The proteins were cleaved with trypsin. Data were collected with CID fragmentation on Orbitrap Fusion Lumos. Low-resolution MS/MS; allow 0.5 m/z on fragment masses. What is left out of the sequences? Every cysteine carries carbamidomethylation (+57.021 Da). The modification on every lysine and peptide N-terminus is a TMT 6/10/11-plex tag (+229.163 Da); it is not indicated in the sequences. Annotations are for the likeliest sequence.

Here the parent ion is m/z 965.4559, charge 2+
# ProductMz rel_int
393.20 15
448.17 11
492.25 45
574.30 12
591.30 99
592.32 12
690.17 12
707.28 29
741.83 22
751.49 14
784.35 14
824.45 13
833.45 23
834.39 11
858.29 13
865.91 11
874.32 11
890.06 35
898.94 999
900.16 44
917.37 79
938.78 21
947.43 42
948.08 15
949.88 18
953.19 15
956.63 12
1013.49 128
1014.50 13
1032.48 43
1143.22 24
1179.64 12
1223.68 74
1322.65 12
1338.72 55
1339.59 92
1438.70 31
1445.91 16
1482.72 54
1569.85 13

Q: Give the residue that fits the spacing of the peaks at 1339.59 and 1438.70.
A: Taking the difference yields 99.11, in agreement with valine (V), residue mass 99.07.

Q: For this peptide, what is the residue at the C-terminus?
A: D, that is, aspartate.

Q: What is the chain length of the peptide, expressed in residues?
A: The peptide is 15 residues long.

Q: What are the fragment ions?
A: b2 at 492.25 | b3 at 591.30 | y7 at 707.28 | y9 at 917.37 | b6 at 1013.49 | y10 at 1032.48 | b8 at 1223.68 | b9 at 1338.72 | y12 at 1339.59 | y13 at 1438.70 | b11 at 1482.72

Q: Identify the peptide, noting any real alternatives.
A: YVVCFDPLDGSSNID [99%]

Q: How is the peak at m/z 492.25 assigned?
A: That peak, m/z 492.25, is b2: the first 2 residues (YV), charge 1+.